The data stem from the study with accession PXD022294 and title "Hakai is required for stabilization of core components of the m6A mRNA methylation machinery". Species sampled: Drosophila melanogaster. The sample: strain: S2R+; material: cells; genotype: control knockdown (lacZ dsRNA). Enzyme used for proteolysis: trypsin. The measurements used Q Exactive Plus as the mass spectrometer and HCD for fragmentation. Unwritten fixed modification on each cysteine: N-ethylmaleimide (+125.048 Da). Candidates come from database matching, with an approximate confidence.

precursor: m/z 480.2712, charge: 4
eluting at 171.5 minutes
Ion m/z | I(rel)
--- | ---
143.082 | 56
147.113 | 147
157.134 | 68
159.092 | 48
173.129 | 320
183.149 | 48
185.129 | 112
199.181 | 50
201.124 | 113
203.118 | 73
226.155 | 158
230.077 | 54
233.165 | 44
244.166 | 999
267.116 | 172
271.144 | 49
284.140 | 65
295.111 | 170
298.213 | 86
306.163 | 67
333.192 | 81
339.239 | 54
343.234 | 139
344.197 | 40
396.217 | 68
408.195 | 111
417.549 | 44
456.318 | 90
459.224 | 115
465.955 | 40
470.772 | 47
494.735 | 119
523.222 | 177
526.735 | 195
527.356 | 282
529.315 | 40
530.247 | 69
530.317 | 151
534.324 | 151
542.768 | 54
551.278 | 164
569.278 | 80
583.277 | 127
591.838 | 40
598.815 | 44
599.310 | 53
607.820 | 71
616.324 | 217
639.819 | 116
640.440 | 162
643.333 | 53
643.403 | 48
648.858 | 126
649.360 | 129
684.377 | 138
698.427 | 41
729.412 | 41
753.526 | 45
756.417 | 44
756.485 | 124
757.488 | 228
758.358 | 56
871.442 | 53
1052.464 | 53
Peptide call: M(ox)FLDPTGHHIIIALVPK
P(correct): 0.99
Calculated monoisotopic mass: 1917.0546 Da; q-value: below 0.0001; Residues the ladder does not order: M1-F2, P5-H9
Fragment assignments: 147.113: y(1), 157.134: int. IA-CO, 185.129: int. IA, 226.155: y(2)-H2O, 244.166: y(2), 267.116: a(2), 295.111: b(2), 298.213: int. IIA, 343.234: y(3), 344.197: b(3)-CH4SO, 408.195: b(3), 456.318: y(4), 459.224: b(4)-CH4SO, 465.955: y(13)+++, 523.222: b(4), 526.735: b(9)++, 527.356: y(5), 530.247: int. PTGHH, 583.277: b(10)++, 639.819: b(11)++, 640.440: y(6), 643.333: int. PTGHHI, 698.427: y(13)++, 753.526: y(7), 1052.464: b(9)